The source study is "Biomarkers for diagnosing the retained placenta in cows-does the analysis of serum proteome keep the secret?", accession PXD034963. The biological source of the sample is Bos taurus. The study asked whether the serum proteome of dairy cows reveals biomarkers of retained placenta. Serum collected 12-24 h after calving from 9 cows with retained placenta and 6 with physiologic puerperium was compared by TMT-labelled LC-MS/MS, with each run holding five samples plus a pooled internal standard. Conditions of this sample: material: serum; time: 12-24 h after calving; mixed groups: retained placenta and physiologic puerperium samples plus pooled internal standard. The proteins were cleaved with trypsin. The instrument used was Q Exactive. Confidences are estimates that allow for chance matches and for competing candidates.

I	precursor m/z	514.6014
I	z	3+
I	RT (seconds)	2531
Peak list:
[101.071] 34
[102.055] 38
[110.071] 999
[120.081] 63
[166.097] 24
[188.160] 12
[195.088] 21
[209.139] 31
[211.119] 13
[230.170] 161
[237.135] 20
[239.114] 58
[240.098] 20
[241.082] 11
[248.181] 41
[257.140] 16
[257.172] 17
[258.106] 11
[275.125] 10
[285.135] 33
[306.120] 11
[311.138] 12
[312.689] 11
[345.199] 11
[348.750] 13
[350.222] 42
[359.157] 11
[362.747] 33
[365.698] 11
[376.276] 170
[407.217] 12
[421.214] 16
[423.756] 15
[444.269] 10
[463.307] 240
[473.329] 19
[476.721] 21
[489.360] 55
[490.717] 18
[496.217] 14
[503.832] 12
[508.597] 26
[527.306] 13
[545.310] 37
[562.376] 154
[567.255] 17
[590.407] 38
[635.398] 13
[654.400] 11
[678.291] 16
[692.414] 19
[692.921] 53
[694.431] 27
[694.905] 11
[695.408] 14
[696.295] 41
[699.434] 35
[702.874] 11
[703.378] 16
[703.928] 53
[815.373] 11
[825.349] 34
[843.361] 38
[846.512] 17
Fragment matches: y1 376.276, y2 463.307, y3 562.376, y4 699.434, y4 2+ 350.222, y5 846.512, y5 2+ 423.756, y10 2+ 702.874, b2 239.114, b4 496.217, b5 567.255, b6 696.295, b7 843.361, b8 2+ 490.717, b4-NH3 2+ 240.098, b5-H2O 2+ 275.125, b6-H2O 678.291, b7-H2O 825.349, a2 211.119, a7 815.373, prec-H2O 3+ 508.597, int. HV-CO 209.139, int. HV 237.135, int. FH-CO 257.140, int. FH 285.135, int. TEQ 359.157, immonium Q 101.071, immonium E 102.055, immonium H 110.071, immonium F 120.081, tag ion 230.170, y10 2+ iso1 703.378
Matches:
* HTEQAEFHVSK[+229.1629], 0.99
PTMs: a TMT 6/10/11-plex tag on K11
Chemical formula: C65[13C]4H105N18[15N]O21
Monoisotopic mass: 1540.7837 Da
Precursor mass error: -0.9 ppm
Share of listed intensity explained: 78%
Backbone bonds with an ion: 9 of 10
Protein match: Serpin A3-5 (SERPINA3-5, A2I7N1)
Residues: 219-229
Precursor neutral mass: 1540.782 Da
Order not shown by the fragments: E3-Q4